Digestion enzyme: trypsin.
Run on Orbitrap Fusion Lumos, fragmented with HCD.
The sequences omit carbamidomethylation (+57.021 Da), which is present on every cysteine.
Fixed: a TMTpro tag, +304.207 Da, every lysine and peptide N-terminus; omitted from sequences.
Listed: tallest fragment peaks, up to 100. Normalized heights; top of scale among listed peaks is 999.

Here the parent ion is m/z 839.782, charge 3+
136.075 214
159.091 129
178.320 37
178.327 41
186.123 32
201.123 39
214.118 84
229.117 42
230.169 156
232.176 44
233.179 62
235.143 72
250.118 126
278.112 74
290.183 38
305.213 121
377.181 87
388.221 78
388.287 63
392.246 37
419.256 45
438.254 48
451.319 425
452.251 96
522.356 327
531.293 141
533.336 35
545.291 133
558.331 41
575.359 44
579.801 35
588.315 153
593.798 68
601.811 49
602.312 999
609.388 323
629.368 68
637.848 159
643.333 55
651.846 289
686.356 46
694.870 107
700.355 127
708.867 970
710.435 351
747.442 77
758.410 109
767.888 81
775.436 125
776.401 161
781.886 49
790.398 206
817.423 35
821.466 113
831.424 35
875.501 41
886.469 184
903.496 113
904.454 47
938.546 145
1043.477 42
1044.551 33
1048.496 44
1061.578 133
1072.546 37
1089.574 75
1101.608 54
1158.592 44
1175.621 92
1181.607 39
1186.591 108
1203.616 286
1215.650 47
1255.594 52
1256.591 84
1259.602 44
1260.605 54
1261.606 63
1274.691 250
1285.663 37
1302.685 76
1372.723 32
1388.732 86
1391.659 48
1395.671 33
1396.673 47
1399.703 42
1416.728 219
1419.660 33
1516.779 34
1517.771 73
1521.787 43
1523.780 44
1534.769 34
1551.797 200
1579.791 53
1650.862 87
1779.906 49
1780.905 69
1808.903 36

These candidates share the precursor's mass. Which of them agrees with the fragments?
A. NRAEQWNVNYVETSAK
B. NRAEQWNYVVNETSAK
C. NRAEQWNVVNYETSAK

A
Matches (b and y ions) = 24 for A, 15 for B and 19 for C.

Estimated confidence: very strong, 99%
Matched peaks: 136.075 imm. Y, 159.091 imm. W, 186.123 NV-CO internal, 201.123 VE-CO internal, 214.118 NV internal, 229.117 VE internal, 250.118 NY-CO internal, 278.112 NY internal, 305.213 tag ion, 377.181 VNY internal, 388.221 b4++, 419.256 b1, 451.319 y1, 452.251 b5++, 522.356 y2, 545.291 b6++, 558.331 b2-NH3, 575.359 b2, 593.798 b7-NH3++, 602.312 b7++, 609.388 y3, 629.368 b3-NH3, 643.333 b8-NH3++, 651.846 b8++, 700.355 b9-NH3++, 708.867 b9++, 710.435 y4, 747.442 a4, 758.410 b4-NH3, 775.436 b4, 781.886 b10-NH3++, 790.398 b10++, 821.466 y5-H2O, 831.424 b11-NH3++, 875.501 a5, 886.469 b5-NH3, 903.496 b5, 904.454 b12++, 938.546 y6, 1061.578 a6, 1072.546 b6-NH3, 1089.574 b6, 1101.608 y7, 1175.621 a7, 1186.591 b7-NH3, 1203.616 b7, 1215.650 y8, 1274.691 a8, 1285.663 b8-NH3, 1302.685 b8, 1388.732 a9, 1399.703 b9-NH3, 1416.728 b9, 1551.797 a10, 1579.791 b10